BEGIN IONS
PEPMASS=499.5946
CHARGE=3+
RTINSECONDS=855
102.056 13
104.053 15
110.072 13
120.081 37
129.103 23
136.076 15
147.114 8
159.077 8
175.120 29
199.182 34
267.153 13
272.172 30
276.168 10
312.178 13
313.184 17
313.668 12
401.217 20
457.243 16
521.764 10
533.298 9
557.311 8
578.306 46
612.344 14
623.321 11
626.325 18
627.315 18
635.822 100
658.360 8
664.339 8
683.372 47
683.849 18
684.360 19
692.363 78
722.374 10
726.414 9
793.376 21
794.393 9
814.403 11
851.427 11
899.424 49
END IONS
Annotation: 175.12 = y1; 401.22 = y3; 626.33 = y5; 313.67 = y5^2; 814.40 = y7; 612.34 = b5; 683.37 = b6; 267.15 = b2-18; 102.06 = imm(E); 104.05 = imm(M)
Assignment: QRVDLAMGPQPER
Posterior probability: 90%
Mods: none | Theoretical neutral mass: 1495.7565 Da | Mass error: +3.6 ppm | Explained intensity: 23% | Cleavages seen: 5 of 12 | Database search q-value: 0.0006 | Protein: 4-hydroxybenzoate decarboxylase subunit C (DEACI_2493, A0A8S0WPC2) | Protein positions: 67-79 | Species: Acididesulfobacillus acetoxydans | Stretches of unproven order: Q1-L5, M7-G8, P9-Q10, P11-E12

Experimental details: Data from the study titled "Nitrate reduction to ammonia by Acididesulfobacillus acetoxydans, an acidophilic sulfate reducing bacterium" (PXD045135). The origin of the sample is Acididesulfobacillus acetoxydans. The sample: strain: DSM 29876; material: cells; medium: anoxic basal medium with glycerol and yeast extract; time: mid-exponential phase; treatment: nitrate as electron acceptor (20 mM nitrate). Digested with trypsin. The fragmentation method was HCD, and the measurements were made on Orbitrap Exploris 480.